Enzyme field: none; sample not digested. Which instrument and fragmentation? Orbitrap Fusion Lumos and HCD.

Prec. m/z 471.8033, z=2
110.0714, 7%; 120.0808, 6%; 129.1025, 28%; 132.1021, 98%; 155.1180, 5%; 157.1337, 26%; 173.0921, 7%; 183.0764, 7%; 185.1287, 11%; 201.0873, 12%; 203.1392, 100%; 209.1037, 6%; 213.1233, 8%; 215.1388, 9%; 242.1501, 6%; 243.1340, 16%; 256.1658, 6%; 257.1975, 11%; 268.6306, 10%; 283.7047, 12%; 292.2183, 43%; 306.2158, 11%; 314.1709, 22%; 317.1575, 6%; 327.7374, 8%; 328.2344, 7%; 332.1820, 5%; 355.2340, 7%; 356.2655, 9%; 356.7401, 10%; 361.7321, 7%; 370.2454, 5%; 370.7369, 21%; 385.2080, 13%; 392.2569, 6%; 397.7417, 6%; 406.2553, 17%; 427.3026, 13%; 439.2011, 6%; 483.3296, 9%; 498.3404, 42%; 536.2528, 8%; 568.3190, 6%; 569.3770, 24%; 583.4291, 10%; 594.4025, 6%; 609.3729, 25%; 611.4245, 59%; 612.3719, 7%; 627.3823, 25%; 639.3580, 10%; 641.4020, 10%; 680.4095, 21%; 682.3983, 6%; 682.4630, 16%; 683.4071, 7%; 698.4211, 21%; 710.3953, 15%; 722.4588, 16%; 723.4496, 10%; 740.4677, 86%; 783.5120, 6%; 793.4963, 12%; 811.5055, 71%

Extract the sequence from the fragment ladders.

The 2+ precursor at m/z 471.8033 corresponds to a neutral mass of 941.592 Da.

The y ladder begins at 19.018 (water plus a proton) and is read from the C-terminus:
y1 132.1021: +113.0843 = L/I
y2 203.1392: +71.0371 = A
y3 332.1820: +129.0428 = E
From the final y ion to the full peptide (MH+): 610.42 = an open gap

The b series is read from the N-terminus and starts from a proton (1.007):
b2 257.1975: +256.1902 = a mass that would fit K + K
b3 356.2655: +99.0680 = V
b4 427.3026: +71.0371 = A
b5 498.3404: +71.0378 = A
b6 611.4245: +113.0841 = L/I
b7 740.4677: +129.0432 = E
b8 811.5055: +71.0378 = A
MH+ - H2O - last b ion: 113.08 = L/I

Result: {256.1902}VAALEAL, incomplete where a mass is shown. Mass does not tell L from I, so L stands for either.

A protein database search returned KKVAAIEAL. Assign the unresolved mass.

256.1902 Da is KK, whose residues add up to 256.190.
Whole peptide: calculated 941.591 Da, measured 941.592.

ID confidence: 0.99
Marked peaks:
203.1392,y2
132.1021,y1
740.4677,b7
811.5055,b8
611.4245,b6
498.3404,b5
314.1709,y3-H2O
370.7369,b7²⁺
406.2553,b8²⁺
243.1340,internal-IE
722.4588,b7-H2O
427.3026,b4
385.2080,internal-AAIE
201.0873,internal-EA
793.4963,b8-H2O
257.1975,b2
185.1287,y2-H2O
306.2158,b6²⁺
583.4291,a6
215.1388,internal-IE-CO
356.2655,b3
183.0764,internal-EA-H2O
173.0921,internal-EA-CO
355.2340,internal-VAAI
361.7321,b7-H2O²⁺
242.1501,internal-VAA
783.5120,a8
594.4025,b6-NH3
397.7417,b8-NH3²⁺
256.1658,internal-AAI
370.2454,internal-KVAA
332.1820,y3